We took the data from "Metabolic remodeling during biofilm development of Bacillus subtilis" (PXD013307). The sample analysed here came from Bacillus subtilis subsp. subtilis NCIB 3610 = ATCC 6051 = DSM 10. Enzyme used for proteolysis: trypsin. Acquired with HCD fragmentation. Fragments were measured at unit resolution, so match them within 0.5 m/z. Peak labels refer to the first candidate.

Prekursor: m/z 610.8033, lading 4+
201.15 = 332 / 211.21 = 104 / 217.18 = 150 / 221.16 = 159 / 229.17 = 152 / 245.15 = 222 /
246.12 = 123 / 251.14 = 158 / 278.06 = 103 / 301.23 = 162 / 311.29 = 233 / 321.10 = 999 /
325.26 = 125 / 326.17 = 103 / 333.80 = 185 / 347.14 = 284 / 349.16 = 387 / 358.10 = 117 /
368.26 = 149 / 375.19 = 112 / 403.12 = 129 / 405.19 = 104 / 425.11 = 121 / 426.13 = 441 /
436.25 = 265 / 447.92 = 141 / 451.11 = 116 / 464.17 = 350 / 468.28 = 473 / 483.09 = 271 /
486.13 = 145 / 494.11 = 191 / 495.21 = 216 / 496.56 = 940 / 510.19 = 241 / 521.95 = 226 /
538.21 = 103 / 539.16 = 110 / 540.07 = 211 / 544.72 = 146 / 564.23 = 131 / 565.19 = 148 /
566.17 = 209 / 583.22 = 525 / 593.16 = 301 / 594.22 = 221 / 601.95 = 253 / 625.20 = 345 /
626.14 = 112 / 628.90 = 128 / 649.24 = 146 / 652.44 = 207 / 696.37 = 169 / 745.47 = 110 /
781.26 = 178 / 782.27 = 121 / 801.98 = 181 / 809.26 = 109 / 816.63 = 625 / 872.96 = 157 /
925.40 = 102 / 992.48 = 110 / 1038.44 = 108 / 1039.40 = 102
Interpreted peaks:
| m/z | ion |
|---|---|
| 347.14 | y3 |
| 510.19 | y4 |
| 625.20 | y5 |
| 696.37 | y6 |
| 925.40 | y8 |
| 1038.44 | y9 |
| 816.63 | y14^2 |
| 486.13 | b4 |
| 649.24 | b5 |
| 325.26 | b5^2 |
| 809.26 | b6 |
| 405.19 | b6^2 |
| 872.96 | b14^2 |
| 468.28 | b11^3 or b4-18 |
| 652.44 | b10^2 or y16^3 |
| 626.14 | y5 13C |
Sequence: LKDEYC[Carbamidomethyl]PFIHVLNDADYTVK (near certain)
Calculated mass: 2439.1780 Da; Precursor error: +2.5 ppm; Explained intensity: 24%; Cleavages seen: 9 of 19; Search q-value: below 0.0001; Protein: Uncharacterized protein YfjC (yfjC, O31556); Taxon: Bacillus subtilis